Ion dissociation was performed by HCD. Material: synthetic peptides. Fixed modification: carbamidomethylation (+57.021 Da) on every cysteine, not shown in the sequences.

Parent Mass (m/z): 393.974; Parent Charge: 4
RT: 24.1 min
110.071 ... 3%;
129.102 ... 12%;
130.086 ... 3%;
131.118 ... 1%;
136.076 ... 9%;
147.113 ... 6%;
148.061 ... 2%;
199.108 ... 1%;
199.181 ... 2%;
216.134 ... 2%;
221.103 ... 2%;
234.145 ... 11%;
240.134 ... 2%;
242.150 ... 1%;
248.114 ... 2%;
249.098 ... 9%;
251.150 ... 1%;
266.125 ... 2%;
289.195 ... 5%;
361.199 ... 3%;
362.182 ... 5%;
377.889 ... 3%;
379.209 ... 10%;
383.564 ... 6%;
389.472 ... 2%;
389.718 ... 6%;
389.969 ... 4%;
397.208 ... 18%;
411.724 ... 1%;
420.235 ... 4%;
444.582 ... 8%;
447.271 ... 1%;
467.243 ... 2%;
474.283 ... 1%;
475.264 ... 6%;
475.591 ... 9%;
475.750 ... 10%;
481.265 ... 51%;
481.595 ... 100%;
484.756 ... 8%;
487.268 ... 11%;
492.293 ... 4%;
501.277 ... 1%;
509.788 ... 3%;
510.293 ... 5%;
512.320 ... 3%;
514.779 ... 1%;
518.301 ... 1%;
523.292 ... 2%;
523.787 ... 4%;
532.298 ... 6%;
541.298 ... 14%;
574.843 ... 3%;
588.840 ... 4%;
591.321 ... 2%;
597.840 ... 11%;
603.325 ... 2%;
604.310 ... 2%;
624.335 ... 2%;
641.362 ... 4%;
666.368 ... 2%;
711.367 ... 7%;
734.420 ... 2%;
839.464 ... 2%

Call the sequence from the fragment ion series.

With a charge of 4+, the precursor at m/z 393.974 amounts to 1571.867 Da as a neutral molecule.

y series, C-terminal end first, starting from the mass of water plus a proton (19.018):
y1 147.113: +128.095 = K
y2 234.145: +87.032 = S
y3 397.208: +163.063 = Y
y4 510.293: +113.085 = L/I
y5 624.335: +114.042 = N
y6 711.367: +87.032 = S
y7 839.464: +128.097 = K
The whole peptide (MH+) lies 733.41 above the last y ion, matching an unassigned stretch

b series, N-terminal residue first, counted from a proton (1.007):
b2 242.150: +241.143 = a gap that may be L/I + Q (this step gives no order)
b3 379.209: +137.059 = H
b4 492.293: +113.084 = L/I
b6 734.420: +242.127 = a gap that may be E + L/I, or K + N (this step gives no order)

Combined: [241.143 Da]HL[242.127 Da]KSNLYSK. These steps give only the mass of each gap. I and L are not distinguished.

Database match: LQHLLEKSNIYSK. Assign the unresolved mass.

241.143: LQ, 241.143 by calculation
242.127: LE, 242.127 by calculation
Peptide mass: 1571.867 Da (calculated).

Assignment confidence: 99%
Labelled peaks: y1 (147.113), y2 (234.145), y3 (397.208), y3(2+) (199.108), y4 (510.293), y5 (624.335), y6 (711.367), y7 (839.464), y7(2+) (420.235), y8(2+) (484.756), y9(2+) (541.298), y9(3+) (361.199), y10(2+) (597.840), y11(2+) (666.368), y11(3+) (444.582), y12(3+) (487.268), b2 (242.150), b3 (379.209), b4 (492.293), b6 (734.420), b9(2+) (532.298), b10(2+) (588.840), y1-H2O (129.102), y1-NH3 (130.086), y2-H2O (216.134), y7-NH3(2+) (411.724), y8-H2O(2+) (475.750), b3-NH3 (362.182), b4-H2O (474.283), b4-NH3 (475.264), b9-H2O(2+) (523.292), b9-NH3(2+) (523.787), precursor-H2O(4+) (389.472), precursor-NH3(4+) (389.718), internal HL (251.150), internal QH (266.125), H immonium (110.071), Y immonium (136.076), precursor-NH3(4+) iso1 (389.969)